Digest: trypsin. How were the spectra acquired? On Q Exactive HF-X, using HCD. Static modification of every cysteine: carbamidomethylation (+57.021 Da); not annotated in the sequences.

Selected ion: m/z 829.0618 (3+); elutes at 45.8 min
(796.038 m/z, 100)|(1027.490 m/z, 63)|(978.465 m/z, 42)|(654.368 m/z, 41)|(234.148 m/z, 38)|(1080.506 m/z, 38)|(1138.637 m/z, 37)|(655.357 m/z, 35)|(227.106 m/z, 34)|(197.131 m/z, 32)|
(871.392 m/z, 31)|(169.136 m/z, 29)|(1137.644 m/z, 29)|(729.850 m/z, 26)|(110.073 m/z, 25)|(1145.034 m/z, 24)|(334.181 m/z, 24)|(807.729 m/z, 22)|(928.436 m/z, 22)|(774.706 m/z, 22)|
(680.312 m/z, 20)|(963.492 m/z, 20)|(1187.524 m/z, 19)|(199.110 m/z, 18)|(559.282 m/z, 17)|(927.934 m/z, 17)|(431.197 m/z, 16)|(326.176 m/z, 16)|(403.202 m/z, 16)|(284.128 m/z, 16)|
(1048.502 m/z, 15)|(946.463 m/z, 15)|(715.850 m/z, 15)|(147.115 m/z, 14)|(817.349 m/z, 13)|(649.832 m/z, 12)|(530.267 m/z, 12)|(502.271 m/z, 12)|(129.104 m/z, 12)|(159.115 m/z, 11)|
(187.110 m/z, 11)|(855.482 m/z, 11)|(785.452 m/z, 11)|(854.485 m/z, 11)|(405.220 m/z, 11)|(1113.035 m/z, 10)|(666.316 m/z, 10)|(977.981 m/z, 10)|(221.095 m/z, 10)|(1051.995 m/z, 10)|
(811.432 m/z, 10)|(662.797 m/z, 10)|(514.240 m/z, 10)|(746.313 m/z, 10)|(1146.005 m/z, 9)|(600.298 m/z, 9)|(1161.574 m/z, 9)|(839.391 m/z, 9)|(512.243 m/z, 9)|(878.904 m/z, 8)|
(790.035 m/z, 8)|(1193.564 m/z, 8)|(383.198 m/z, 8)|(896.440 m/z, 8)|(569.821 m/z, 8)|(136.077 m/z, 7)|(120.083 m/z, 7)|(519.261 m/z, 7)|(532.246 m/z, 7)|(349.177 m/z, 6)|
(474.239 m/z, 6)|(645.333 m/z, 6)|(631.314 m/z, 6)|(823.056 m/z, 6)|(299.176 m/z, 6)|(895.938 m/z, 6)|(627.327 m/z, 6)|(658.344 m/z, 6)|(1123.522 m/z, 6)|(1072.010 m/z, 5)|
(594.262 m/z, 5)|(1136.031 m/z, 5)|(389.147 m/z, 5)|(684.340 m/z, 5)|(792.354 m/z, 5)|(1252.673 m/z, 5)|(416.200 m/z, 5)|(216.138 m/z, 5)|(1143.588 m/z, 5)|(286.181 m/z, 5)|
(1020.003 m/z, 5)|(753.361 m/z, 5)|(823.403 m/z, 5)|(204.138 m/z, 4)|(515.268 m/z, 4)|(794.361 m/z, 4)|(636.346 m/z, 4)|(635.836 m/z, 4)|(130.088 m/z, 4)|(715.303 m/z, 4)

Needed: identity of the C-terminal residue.
Lysine (K)

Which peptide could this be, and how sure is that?
VPEGFTISATSAHCPIASM(+15.99)YDSK
Posterior probability: 99%
Alternative assignments: none

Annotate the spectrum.
796.04 is y22³⁺; 1027.49 is y9; 978.47 is b19-H2O²⁺; 234.15 is y2; 1080.51 is y20²⁺; 197.13 is b2; 871.39 is y16²⁺; 169.14 is a2; 729.85 is b14²⁺; 110.07 is immonium H; 1145.03 is y21²⁺; 807.73 is parent-CH4SO³⁺; 928.44 is y17²⁺ 13C; 963.49 is y9-CH4SO; 1187.52 is y10; 927.93 is y17²⁺; 431.20 is internal-PEGF; 326.18 is b3; 284.13 is internal-PEG; 1048.50 is y20-CH4SO²⁺; 147.12 is y1; 817.35 is y7; 649.83 is b13²⁺; 530.27 is b5; 502.27 is a5; 129.10 is y1-H2O; 1113.04 is y21-CH4SO²⁺; 1052.00 is y19²⁺; 662.80 is y11²⁺; 746.31 is y6; 839.39 is y16-CH4SO²⁺; 512.24 is y4; 1193.56 is y22²⁺; 383.20 is b4; 896.44 is y17-CH4SO²⁺ 13C; 136.08 is immonium Y; 120.08 is immonium F; 532.25 is internal-PEGFT; 349.18 is y3; 645.33 is internal-PEGFTI; 631.31 is b6; 823.06 is parent-H2O³⁺; 895.94 is y17-CH4SO²⁺; 1123.52 is y10-CH4SO; 594.26 is y10²⁺; 1136.03 is y21-H2O²⁺; 792.35 is y14²⁺; 216.14 is y2-H2O; 1143.59 is b12-H2O; 130.09 is y1-NH3
Further peaks fit a co-eluting peptide: GYIANPSVSLPPNAAGK, charge 2, m/z 828.45; its peaks: 204.14 is y2; 221.10 is b2; 334.18 is b3; 405.22 is b4; 519.26 is b5; 654.37 is y7; 854.49 is y9; 1137.64 is y12